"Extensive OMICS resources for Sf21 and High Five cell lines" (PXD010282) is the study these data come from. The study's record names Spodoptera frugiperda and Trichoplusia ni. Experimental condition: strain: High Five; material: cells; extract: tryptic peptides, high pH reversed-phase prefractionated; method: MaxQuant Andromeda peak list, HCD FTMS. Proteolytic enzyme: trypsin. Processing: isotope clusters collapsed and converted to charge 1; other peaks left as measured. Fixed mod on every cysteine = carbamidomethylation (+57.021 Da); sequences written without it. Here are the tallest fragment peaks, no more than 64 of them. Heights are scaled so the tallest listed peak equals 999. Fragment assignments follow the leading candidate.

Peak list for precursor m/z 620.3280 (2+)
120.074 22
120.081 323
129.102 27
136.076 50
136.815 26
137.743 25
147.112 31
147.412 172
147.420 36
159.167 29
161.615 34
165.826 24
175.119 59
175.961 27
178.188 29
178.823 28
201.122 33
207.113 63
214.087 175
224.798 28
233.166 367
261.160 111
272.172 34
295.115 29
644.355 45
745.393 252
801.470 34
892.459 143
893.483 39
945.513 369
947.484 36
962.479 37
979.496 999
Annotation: immonium F at 120.081, y1+ at 175.119, int. LS at 201.122, a2+ at 233.166, b2+ at 261.160, y5+ at 644.355, y6+ at 745.393, y7+ at 892.459, y8-NH3+ at 962.479, y8+ at 979.496
Plausible peptides:
#1 FLSFTNNIQR [high]
Chemical formula: C56H86N16O16
Calculated monoisotopic mass: 1238.6408 Da
Precursor error: +0.5 ppm
Cleavages seen: 5 of 9
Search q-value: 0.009
Source protein: Angiomotin-like isoform X1 (LOC113500769, A0A7E5W9Z1)
Protein positions: 10-19
Organism: Trichoplusia ni
Neutral mass: 1238.641 Da
Order taken from the database: F1-L2, N6-Q9